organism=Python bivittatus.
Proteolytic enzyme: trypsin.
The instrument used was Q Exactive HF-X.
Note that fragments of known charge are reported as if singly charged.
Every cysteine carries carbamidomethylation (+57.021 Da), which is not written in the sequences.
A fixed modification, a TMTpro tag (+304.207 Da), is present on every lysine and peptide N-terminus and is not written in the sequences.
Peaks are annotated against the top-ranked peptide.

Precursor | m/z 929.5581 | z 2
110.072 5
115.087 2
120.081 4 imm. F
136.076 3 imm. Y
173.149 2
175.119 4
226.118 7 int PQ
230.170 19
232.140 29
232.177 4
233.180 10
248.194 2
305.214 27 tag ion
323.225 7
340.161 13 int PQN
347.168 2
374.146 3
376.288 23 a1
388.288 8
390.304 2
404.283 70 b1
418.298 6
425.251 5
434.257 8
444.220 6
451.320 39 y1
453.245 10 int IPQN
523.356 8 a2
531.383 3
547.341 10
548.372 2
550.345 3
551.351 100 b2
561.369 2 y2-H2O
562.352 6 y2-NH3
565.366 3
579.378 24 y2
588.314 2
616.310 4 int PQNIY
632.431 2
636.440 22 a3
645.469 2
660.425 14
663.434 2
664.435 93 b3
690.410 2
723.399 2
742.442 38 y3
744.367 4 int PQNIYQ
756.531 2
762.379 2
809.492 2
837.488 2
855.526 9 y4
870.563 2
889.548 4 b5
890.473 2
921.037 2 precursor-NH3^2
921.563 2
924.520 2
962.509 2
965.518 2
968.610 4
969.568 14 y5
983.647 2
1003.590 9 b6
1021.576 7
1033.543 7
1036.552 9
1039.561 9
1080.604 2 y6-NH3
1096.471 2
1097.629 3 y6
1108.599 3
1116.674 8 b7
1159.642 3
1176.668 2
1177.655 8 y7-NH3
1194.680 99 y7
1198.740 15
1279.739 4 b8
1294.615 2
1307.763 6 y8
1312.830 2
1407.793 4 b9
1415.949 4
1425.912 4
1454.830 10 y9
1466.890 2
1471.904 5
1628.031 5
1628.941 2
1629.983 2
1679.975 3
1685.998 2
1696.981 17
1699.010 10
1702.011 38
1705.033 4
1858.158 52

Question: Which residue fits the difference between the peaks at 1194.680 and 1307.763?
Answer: The difference is 113.083, which corresponds to leucine or isoleucine (L/I), residue mass 113.084.

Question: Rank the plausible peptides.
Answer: VFIPQNIYQK
Confidence: 0.99
Other candidates: none